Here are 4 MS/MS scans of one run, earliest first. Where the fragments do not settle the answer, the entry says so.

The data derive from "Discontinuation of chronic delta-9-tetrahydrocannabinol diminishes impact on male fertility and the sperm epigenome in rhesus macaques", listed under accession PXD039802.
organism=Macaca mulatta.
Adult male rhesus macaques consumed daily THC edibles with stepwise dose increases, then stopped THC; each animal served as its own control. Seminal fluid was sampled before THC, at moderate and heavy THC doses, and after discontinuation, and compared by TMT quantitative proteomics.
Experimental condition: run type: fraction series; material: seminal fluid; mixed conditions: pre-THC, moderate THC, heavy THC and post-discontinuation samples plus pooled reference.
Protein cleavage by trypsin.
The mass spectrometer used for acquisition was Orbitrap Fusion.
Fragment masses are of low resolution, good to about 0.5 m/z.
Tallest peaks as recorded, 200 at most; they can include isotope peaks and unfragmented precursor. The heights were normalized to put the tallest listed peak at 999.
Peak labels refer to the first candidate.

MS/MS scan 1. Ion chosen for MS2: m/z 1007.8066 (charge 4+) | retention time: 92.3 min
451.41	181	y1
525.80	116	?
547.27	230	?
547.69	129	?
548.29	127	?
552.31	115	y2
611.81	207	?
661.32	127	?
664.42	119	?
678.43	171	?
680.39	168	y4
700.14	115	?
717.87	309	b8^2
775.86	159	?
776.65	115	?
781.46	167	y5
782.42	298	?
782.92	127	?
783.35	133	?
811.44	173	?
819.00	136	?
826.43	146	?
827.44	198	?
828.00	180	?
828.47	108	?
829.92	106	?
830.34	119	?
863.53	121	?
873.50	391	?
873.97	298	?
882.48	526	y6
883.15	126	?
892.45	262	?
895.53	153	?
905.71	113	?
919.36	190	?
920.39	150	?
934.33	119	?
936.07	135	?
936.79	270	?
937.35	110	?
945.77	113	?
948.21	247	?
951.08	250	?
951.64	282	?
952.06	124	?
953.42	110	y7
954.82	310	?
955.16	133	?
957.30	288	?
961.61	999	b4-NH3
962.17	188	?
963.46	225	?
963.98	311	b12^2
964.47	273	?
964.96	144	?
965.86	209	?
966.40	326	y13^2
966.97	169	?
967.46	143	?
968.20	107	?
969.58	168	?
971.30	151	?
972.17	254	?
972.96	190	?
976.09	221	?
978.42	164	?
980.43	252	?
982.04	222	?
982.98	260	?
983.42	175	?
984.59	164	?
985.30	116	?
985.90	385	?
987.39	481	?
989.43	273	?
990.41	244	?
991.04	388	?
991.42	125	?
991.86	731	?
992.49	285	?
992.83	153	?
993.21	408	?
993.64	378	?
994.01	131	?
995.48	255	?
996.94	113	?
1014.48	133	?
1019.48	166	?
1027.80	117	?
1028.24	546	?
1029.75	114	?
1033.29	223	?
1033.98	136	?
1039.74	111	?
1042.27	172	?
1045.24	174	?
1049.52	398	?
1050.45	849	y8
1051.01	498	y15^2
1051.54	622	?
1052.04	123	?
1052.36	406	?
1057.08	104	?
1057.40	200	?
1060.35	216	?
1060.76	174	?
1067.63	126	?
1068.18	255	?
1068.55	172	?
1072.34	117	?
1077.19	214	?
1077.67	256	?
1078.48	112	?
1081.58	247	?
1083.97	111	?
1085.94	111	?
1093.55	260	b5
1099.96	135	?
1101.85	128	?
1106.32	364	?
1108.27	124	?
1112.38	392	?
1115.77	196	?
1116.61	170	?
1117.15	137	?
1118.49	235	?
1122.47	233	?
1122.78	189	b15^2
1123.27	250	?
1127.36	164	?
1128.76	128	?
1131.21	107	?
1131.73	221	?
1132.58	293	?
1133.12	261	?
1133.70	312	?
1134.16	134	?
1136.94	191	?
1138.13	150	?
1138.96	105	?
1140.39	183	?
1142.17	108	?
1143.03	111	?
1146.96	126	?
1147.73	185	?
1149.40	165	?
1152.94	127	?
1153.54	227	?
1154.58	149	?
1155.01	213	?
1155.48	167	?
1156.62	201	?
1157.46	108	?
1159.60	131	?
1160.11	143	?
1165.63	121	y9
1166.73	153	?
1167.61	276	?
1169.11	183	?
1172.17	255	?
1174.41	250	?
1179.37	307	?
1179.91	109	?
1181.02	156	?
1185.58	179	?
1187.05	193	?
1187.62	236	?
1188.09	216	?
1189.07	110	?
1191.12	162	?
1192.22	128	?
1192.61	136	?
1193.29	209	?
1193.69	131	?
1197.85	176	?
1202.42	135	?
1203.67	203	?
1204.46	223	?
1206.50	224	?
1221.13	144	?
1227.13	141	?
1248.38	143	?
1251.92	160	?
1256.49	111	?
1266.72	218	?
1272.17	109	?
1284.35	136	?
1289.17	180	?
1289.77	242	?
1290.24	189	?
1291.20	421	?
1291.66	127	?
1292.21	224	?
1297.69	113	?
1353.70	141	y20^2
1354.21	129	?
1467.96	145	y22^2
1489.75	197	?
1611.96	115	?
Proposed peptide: [+304.2071]-GK[+304.2071]SPDEVLESIYGLM[+15.9949]EGK[+304.2071]DPATTGATK[+304.2071] picked at isotope +1 (0.99)

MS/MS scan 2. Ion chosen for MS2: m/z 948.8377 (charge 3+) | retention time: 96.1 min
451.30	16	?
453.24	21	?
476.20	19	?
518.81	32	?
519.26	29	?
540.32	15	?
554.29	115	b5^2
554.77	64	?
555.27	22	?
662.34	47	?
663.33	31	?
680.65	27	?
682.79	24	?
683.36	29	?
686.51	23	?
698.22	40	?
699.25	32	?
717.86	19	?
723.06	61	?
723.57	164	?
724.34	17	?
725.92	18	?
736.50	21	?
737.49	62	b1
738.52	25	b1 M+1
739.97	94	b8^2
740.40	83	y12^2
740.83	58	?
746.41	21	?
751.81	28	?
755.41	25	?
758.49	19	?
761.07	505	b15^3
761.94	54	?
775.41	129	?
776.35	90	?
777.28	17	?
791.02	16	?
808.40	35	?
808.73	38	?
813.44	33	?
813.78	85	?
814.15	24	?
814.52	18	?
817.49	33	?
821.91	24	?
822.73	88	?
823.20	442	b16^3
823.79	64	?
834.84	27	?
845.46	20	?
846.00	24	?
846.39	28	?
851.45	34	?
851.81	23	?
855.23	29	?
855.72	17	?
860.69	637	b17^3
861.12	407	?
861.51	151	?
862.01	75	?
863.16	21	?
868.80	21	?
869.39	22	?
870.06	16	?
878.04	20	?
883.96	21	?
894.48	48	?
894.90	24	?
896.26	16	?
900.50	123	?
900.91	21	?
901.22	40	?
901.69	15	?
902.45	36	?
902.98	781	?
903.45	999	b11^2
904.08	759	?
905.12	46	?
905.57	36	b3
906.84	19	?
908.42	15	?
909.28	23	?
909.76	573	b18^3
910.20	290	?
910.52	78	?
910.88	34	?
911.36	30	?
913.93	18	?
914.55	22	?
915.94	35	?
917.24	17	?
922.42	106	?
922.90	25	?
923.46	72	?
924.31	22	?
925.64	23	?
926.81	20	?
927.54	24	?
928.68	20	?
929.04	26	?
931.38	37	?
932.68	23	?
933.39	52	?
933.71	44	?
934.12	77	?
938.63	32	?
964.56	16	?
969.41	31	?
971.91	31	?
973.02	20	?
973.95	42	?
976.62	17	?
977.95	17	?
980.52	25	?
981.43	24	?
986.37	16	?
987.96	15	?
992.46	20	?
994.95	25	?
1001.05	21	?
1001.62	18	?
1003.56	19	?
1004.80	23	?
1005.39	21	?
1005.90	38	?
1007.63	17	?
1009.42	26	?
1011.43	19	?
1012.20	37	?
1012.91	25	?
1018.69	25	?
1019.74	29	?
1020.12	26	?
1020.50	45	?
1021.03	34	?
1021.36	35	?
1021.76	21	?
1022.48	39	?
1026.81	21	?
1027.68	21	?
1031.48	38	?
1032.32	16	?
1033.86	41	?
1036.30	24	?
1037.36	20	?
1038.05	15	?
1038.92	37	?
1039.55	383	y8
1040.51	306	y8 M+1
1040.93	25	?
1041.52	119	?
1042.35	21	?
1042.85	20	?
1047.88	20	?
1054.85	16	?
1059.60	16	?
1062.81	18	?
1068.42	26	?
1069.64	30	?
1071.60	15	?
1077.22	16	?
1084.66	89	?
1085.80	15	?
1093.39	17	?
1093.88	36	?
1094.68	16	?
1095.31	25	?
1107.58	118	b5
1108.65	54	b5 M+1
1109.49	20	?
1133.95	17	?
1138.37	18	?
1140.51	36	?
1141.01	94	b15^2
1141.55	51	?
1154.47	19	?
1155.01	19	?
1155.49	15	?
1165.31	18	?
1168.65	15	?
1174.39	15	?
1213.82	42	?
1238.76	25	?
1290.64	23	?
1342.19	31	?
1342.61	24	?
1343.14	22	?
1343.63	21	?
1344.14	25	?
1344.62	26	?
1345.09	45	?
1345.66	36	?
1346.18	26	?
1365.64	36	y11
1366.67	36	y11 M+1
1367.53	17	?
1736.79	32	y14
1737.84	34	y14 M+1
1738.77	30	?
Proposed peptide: [+304.2071]-K[+304.2071]PAMAPC[+57.0215]NPNDPHQLWLFV picked at isotope +1 (0.95)

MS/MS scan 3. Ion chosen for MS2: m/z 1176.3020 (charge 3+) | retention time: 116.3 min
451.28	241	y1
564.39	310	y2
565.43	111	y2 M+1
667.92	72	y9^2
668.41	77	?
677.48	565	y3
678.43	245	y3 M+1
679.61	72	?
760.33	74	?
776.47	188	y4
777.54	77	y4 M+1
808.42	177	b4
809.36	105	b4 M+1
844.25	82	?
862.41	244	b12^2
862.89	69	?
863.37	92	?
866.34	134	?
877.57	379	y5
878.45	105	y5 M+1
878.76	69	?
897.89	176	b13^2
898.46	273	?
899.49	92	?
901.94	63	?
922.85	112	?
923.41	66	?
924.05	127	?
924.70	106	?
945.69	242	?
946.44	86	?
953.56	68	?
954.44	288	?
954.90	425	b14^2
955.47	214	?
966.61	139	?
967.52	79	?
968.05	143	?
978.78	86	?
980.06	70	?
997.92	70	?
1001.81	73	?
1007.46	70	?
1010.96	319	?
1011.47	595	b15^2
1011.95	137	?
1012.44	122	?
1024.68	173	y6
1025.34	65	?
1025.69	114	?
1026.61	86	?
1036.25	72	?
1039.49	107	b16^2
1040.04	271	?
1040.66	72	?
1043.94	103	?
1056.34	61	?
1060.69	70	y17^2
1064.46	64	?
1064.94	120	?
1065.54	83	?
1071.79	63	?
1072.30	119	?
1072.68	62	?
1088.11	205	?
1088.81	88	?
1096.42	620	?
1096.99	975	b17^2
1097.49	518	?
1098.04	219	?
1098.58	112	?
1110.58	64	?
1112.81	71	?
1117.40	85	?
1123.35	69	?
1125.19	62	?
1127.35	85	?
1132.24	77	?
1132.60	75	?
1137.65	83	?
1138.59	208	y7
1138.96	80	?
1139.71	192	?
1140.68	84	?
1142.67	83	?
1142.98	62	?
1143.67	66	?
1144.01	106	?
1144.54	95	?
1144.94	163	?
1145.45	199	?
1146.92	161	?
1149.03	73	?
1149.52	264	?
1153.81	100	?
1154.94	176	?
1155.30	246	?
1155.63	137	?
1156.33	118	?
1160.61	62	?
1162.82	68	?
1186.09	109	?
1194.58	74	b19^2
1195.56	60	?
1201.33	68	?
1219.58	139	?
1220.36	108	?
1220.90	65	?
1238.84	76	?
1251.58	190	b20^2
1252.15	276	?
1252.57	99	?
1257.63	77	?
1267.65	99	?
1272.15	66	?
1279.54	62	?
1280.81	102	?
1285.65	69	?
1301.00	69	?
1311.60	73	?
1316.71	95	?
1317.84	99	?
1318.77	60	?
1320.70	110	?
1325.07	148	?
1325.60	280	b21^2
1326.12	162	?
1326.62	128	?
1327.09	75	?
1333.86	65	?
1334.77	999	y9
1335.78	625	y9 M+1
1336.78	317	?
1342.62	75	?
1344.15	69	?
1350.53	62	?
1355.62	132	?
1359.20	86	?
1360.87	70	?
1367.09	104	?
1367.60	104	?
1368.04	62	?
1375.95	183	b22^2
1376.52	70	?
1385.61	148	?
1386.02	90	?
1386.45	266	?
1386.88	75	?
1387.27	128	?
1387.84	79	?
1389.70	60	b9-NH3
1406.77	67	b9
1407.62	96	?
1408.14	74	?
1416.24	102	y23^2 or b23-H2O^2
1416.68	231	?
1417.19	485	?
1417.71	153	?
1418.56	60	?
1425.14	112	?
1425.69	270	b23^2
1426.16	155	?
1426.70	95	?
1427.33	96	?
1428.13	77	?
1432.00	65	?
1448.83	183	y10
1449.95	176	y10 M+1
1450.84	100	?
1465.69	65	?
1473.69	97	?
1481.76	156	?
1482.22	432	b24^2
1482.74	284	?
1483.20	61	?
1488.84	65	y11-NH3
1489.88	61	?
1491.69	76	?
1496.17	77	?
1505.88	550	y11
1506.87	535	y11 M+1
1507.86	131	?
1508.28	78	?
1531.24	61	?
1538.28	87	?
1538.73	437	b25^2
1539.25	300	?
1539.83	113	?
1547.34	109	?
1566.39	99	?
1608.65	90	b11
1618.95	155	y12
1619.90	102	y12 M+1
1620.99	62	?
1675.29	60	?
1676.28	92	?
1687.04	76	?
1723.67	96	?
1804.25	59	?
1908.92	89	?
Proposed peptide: [+304.2071]-ENFLHM[+15.9949]SVQSDDALLGNPVNFTVILK[+304.2071] picked at isotope +1 (0.70); else [+304.2071]-ENFLHM[+15.9949]SVQSDDALLGN[+0.9840]PVNFTVILK[+304.2071] (0.05); else [+304.2071]-ENFLHM[+15.9949]SVQSDDALLGNPVN[+0.9840]FTVILK[+304.2071] (0.05)

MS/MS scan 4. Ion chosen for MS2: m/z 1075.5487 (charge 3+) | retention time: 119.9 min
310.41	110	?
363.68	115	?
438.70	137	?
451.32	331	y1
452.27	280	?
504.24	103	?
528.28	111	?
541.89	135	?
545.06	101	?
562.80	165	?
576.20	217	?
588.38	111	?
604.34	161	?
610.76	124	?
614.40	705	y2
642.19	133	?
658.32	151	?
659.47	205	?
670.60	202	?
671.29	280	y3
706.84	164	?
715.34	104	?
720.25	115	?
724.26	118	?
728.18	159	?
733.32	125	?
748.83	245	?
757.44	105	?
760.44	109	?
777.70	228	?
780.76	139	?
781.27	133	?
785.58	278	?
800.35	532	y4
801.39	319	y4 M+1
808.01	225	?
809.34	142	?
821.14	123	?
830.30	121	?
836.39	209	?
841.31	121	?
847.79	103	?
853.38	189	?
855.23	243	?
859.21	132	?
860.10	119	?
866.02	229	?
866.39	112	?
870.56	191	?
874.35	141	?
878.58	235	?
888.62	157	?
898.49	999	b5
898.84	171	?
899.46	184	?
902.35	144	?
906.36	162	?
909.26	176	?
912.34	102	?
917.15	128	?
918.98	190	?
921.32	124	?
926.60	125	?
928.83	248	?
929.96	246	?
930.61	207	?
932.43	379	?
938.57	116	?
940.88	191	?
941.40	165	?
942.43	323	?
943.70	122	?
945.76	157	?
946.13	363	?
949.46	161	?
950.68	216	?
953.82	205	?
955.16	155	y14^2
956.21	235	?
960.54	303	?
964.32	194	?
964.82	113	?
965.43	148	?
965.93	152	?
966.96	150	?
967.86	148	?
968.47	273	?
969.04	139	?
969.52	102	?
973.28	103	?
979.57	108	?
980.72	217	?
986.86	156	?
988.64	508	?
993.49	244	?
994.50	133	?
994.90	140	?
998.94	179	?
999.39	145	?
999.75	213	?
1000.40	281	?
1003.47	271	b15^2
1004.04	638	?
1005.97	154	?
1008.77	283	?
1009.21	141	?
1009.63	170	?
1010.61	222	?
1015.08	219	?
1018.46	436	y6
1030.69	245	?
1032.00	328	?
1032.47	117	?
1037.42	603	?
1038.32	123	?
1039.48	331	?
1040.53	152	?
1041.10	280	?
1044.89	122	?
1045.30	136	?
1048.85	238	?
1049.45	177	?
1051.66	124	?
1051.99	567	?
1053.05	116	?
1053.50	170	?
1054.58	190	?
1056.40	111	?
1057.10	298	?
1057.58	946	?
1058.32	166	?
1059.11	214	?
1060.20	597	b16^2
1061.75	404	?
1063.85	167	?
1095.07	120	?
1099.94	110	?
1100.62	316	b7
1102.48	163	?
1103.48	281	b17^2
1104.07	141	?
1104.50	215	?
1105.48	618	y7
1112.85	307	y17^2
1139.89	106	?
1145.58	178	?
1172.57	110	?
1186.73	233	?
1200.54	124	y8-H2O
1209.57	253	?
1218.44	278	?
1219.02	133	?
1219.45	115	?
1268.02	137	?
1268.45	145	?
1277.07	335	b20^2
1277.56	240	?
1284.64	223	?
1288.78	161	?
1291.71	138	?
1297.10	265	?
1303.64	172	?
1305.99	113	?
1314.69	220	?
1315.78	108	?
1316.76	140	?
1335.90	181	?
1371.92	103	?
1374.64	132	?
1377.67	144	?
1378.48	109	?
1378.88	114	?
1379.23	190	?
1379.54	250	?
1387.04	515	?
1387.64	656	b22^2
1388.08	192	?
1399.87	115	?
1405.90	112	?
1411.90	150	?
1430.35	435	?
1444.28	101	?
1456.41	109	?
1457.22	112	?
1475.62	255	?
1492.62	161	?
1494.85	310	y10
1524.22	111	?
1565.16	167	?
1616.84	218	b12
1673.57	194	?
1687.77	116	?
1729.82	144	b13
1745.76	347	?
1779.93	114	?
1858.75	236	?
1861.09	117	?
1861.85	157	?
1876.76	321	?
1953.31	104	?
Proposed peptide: [+304.2071]-FFSVLTTNTDGEIEFISSMEGYK[+304.2071] picked at isotope +1 (0.95)